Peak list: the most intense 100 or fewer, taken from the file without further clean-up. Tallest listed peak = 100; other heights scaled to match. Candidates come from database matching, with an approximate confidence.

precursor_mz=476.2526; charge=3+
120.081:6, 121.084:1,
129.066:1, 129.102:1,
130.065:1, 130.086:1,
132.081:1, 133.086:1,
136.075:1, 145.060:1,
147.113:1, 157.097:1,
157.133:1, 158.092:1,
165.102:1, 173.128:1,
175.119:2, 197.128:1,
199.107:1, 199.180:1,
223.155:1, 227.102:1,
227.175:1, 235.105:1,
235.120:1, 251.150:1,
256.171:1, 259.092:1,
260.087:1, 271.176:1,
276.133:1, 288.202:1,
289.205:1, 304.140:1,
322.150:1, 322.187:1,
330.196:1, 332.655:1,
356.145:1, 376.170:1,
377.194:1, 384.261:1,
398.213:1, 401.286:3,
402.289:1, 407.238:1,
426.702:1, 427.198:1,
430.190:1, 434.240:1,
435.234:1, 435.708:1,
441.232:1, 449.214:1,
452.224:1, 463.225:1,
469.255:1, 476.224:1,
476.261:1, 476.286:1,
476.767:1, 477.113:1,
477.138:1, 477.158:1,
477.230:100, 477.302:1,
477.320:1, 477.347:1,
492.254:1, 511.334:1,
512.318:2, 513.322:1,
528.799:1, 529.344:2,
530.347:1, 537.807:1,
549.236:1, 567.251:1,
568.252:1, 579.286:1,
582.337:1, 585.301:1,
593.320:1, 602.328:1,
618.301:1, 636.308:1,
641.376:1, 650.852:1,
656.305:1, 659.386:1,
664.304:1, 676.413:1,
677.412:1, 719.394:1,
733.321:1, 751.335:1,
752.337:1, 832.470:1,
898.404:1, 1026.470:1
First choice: SPHLGSGDFQLIR (prob. 99%)
Modified residues: none | Molecular formula: C63H99N19O19 | Theoretical neutral mass: 1425.7365 Da | Share of listed intensity explained: 20% | Measured neutral mass: 1425.736 Da | Residues whose order the peaks leave open: S1-H3
Peak annotations:
120.081 → imm(F)
401.286 → y3
175.119 → y1
529.344 → y4
512.318 → y4-17
288.202 → y2
751.335 → b8
251.150 → HL internal
322.150 → b3
676.413 → y5
304.140 → b3-18
402.289 → y3 isotope
121.084 → imm(F) isotope
271.176 → y2-17
223.155 → HL-28 internal
435.234 → b4
513.322 → y4-17 isotope
752.337 → b8 isotope
530.347 → y4 isotope
199.180 → LI-28 internal
898.404 → b9
733.321 → b8-18
376.170 → b8^2
636.308 → b7
235.120 → PH internal
158.092 → y1-17
618.301 → b7-18
157.097 → a2
677.412 → y5 isotope
330.196 → y5-17^2
407.238 → a4
659.386 → y5-17
276.133 → FQ internal
492.254 → b5
511.334 → y4-18
145.060 → GS internal
384.261 → y3-17
579.286 → b6
1026.470 → b10
289.205 → y2 isotope
260.087 → SGD internal
227.175 → LI internal

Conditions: In terms of species, the sample is from Marchantia polymorpha. Proteolysis: trypsin. Recorded with HCD fragmentation (instrument: Orbitrap Exploris 480).